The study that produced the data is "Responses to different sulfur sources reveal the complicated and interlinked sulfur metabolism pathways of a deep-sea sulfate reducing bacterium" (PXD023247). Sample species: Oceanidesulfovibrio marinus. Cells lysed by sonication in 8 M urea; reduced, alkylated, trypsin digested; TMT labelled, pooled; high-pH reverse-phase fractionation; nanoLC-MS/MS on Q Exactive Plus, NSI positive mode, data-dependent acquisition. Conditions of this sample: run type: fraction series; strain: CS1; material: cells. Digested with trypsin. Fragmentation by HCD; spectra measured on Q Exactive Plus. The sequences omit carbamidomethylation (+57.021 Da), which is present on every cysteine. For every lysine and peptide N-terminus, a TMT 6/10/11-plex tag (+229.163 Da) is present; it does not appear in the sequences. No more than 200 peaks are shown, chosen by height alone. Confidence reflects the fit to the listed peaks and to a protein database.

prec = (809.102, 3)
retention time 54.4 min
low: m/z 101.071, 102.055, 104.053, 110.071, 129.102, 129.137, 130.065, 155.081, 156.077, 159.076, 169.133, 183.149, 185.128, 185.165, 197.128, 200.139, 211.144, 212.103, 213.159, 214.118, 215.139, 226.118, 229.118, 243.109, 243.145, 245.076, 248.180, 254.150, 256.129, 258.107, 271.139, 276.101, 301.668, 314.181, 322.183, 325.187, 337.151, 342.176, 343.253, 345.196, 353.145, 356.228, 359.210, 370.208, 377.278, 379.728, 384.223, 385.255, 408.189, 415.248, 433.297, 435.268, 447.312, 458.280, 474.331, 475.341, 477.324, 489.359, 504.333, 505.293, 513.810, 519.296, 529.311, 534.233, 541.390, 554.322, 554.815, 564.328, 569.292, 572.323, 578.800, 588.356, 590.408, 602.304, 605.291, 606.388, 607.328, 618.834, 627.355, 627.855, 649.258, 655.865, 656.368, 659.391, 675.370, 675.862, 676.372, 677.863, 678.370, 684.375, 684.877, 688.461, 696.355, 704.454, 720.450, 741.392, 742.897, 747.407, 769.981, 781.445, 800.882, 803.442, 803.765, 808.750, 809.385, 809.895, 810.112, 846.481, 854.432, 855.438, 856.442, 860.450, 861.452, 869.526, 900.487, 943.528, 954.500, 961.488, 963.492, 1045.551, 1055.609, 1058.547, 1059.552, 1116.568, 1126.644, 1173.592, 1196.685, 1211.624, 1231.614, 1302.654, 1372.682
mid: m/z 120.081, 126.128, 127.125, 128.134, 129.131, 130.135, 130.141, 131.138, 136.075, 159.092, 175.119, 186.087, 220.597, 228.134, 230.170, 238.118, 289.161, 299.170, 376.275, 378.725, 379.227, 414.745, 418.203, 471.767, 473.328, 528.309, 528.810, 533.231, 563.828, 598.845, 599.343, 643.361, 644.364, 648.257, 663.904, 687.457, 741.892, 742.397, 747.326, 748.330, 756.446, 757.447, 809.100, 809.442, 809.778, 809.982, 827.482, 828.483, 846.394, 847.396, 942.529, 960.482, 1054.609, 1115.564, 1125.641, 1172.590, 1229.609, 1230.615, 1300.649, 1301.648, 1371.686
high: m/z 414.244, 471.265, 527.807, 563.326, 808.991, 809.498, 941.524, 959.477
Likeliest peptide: IDNALANLAAGGGVLVVDDENR, 0.99
Mods: only the fixed ones; Formula: C100[13C]4H174N29[15N]O36; Explained intensity: 43%; Bonds covered: 21 of 21; Neutral mass: 2424.284 Da; Order not shown by the fragments: none
Annotated peaks:
102.055: imm E
126.128: tag reporter
127.125: tag reporter
128.134: tag reporter
129.131: tag reporter
129.137: tag reporter
130.135: tag reporter
130.141: tag reporter
131.138: tag reporter
175.119: y1
186.087: internal AGG
214.118: internal GGV
230.170: tag ion
243.109: internal AGGG
271.139: internal GGGV
289.161: y2
299.170: internal NAL
343.253: b1
370.208: internal NALA
418.203: y3
458.280: b2
533.231: y4
534.233: y4+i
572.323: b3
643.361: b4
644.364: b4+i
648.257: y5
649.258: y5+i
747.326: y6
748.330: y6+i
756.446: b5
757.447: b5+i
809.100: parent³⁺
827.482: b6
828.483: b6+i
846.394: y7
847.396: y7+i
941.524: b7
942.529: b7+i
943.528: b7+2i
959.477: y8
960.482: y8+i
961.488: y8+2i
1054.609: b8
1055.609: b8+i
1058.547: y9
1059.552: y9+i
1115.564: y10
1116.568: y10+i
1125.641: b9
1126.644: b9+i
1172.590: y11
1173.592: y11+i
1196.685: b10
1229.609: y12
1230.615: y12+i
1231.614: y12+2i
1300.649: y13
1301.648: y13+i
1302.654: y13+2i
1371.686: y14
1372.682: y14+i